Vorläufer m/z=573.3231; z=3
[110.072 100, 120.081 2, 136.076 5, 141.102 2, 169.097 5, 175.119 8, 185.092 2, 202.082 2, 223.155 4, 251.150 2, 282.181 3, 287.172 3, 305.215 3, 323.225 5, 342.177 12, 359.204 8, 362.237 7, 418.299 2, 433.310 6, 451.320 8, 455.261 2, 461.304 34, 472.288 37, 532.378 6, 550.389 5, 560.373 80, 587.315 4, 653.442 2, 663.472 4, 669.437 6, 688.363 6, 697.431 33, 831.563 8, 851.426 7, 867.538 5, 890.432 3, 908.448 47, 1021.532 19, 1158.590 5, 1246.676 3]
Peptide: [TMTpro]-GVVHIGYTDLPSR - firm
Modifications: a TMTpro tag on the N-terminus
Chemical formula: C71[13C]7H125N19[15N]2O22
Share of listed intensity explained: 90%
Cleavages seen: 11 of 12
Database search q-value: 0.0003
Measured neutral mass: 1716.947 Da
Order taken from the database: P11-S12
Ion assignments:
110.072 imm. H
136.076 imm. Y
175.119 y1
185.092 internal-PS
223.155 internal-HI-CO
251.150 internal-HI
305.215 tag ion
342.177 y3-NH3
359.204 y3
362.237 b1
433.310 a2
455.261 y4-NH3
461.304 b2
472.288 y4
532.378 a3
560.373 b3
587.315 y5
669.437 a4
688.363 y6
697.431 b4
851.426 y7
867.538 b6
890.432 y8-H2O
908.448 y8
1021.532 y9
1158.590 y10
1246.676 b9

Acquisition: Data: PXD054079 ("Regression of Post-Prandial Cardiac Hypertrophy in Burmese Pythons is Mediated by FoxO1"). Sample species: Python bivittatus. The study asks how post-prandial cardiac hypertrophy in Burmese pythons regresses during fasting after a meal. Python ventricular tissue from several feeding timepoints (2 pythons per timepoint, 2 preparations per ventricle) was profiled by TMT-based proteomics alongside transcriptomics, and FoxO1 function was tested in cultured cardiomyocytes treated with post-fed python plasma. Experimental condition: material: heart ventricle tissue; mixed: pooled feeding timepoints (TMT multiplex). Protein cleavage by trypsin. Instrument: Q Exactive HF-X. Peaks come from MaxQuant's processed lists, in which most multiply charged fragments are given as 1+.